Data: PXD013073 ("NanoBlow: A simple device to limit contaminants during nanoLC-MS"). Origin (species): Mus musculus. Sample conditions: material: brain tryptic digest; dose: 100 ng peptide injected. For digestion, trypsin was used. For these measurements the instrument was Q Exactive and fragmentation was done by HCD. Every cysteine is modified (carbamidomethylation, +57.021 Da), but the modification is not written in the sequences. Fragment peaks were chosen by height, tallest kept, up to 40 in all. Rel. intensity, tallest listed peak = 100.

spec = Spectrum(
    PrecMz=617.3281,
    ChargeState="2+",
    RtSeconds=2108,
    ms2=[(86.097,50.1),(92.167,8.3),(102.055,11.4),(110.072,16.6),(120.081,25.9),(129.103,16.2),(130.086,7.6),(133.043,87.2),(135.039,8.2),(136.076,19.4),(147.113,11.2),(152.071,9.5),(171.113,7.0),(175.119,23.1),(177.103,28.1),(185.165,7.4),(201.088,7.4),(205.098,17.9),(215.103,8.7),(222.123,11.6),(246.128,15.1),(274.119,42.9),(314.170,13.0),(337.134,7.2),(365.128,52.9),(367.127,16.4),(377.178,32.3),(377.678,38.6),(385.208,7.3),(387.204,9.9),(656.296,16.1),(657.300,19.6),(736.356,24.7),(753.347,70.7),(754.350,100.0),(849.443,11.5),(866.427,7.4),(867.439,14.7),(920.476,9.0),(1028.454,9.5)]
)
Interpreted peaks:
y1 +R: 175.119
y7: 736.356
y8 +I: 849.443
y9 +A: 920.476
b2 +VD: 215.103
b3 +V: 314.170
b4 +A: 385.208
Imm-L/I: 86.097
Leading candidate: VDVAISTSAQSR 0.90
Molecular formula: C50H88N16O20
Theoretical neutral mass: 1232.6361 Da
Backbone bonds with an ion: 5 of 11
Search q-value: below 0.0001
Source protein: COMM domain-containing protein 5 (Commd5, Q8R395)
Location: 159-170
Species: Mus musculus
Measured neutral mass: 1232.642 Da
Likely also present: GFCLPPHCSR, 2+, precursor 615.78. Ions: b2 205.098, b3 365.128, y5 656.296, y6 753.347, y7 866.427